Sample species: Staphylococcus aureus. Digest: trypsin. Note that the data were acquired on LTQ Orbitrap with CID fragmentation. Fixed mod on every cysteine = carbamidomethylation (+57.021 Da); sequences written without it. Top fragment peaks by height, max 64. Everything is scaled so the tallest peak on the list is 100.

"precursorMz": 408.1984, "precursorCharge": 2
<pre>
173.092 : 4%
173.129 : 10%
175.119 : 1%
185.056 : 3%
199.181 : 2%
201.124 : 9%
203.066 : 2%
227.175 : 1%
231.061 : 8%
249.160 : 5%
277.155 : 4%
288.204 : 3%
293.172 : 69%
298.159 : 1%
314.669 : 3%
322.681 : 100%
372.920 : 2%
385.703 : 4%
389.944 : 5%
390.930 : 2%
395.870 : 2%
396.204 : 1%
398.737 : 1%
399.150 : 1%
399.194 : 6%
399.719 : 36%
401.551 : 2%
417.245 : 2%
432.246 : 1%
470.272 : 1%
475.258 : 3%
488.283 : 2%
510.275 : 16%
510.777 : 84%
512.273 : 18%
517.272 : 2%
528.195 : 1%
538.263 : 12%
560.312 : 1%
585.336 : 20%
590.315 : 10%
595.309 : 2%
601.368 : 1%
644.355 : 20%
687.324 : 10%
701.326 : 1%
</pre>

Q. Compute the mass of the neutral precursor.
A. 814.382 Da, from (m/z − 1.00728) × 2.

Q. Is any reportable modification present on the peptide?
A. Negative.

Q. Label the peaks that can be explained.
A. 175.119 y1; 288.204 y2; 417.245 y3; 488.283 y4; 585.336 y5; 293.172 y5++; 231.061 b2; 399.150 b4; 528.195 b5; 470.272 y4-H2O; 203.066 a2; 399.194 prec-H2O++

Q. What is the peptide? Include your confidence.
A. DDPAELR (almost certain, 99%)

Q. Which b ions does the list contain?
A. b2, b4 and b5.

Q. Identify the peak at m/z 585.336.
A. m/z 585.336 is assigned as y5, that is, the last 5 residues (PAELR), charge 1+.